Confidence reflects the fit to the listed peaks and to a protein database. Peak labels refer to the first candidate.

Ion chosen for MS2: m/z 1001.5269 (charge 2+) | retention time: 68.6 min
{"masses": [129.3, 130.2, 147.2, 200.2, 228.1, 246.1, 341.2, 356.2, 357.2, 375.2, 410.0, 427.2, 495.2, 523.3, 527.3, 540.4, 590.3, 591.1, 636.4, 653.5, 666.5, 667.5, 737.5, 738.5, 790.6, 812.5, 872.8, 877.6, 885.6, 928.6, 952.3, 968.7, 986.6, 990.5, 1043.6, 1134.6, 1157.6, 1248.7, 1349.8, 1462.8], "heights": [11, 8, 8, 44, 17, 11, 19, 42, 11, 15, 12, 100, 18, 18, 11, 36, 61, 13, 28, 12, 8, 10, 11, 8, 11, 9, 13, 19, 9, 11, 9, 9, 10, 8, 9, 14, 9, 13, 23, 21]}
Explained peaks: 427.2 b4; 590.3 y5; 200.2 a2; 356.2 b3; 540.4 b5; 636.4 b6-17; 1349.8 y12; 1462.8 y13; 877.6 y8; 523.3 b5-17; 228.1 b2; 375.2 y3; 1134.6 y10; 1248.7 y11; 591.1 y5+i; 653.5 b6; 790.6 y7; 246.1 y2; 129.3 y1-18; 357.2 b3+i; 737.5 b7-17; 147.2 y1; 666.5 y12-18(2+)
Assignment: NIQAILTNEQSSISQEVK
Confidence: very high
Alternatives: nothing close
Modifications: none; Molecular formula: C84H144N24O32; Precursor error: +0.7 ppm; Matched intensity: 75%; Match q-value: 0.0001; Precursor neutral mass: 2001.039 Da

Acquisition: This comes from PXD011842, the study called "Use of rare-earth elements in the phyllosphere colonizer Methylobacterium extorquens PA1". Species of origin: Methylorubrum extorquens PA1. Experimental condition: strain: PA1; material: bacterial cells. Protease for the digest: trypsin. Instrument: Orbitrap Fusion (fragmentation by HCD). Fragments were measured at unit resolution, so match them within 0.5 m/z.